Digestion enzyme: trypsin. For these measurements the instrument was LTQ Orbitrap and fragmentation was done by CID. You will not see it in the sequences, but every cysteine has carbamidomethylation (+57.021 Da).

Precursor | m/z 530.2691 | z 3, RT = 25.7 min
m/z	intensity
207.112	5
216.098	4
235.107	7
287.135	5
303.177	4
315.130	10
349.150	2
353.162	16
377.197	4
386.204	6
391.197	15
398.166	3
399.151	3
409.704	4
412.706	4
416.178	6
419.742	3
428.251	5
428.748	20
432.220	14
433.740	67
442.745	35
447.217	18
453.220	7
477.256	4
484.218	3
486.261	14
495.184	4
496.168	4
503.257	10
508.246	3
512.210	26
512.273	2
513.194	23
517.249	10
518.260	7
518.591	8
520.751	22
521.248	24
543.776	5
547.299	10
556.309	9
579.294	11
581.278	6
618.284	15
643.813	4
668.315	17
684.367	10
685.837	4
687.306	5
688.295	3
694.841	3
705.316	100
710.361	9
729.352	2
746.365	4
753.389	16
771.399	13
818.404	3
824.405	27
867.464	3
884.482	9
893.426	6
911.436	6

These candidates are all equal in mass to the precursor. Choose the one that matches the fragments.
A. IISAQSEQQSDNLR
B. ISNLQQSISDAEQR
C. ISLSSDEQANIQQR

Best fit: B

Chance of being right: 99%
Annotated peaks: 303.177 [y2], 432.220 [y3], 503.257 [y4], 618.284 [y5], 705.316 [y6], 353.162 [y6^2+], 818.404 [y7], 409.704 [y7^2+], 453.220 [y8^2+], 517.249 [y9^2+], 581.278 [y10^2+], 694.841 [y12^2+], 428.251 [b4], 556.309 [b5], 684.367 [b6], 771.399 [b7], 884.482 [b8], 687.306 [y6-18], 688.295 [y6-17], 508.246 [y9-18^2+], 685.837 [y12-18^2+], 729.352 [y13-18^2+], 753.389 [b7-18], 867.464 [b8-17]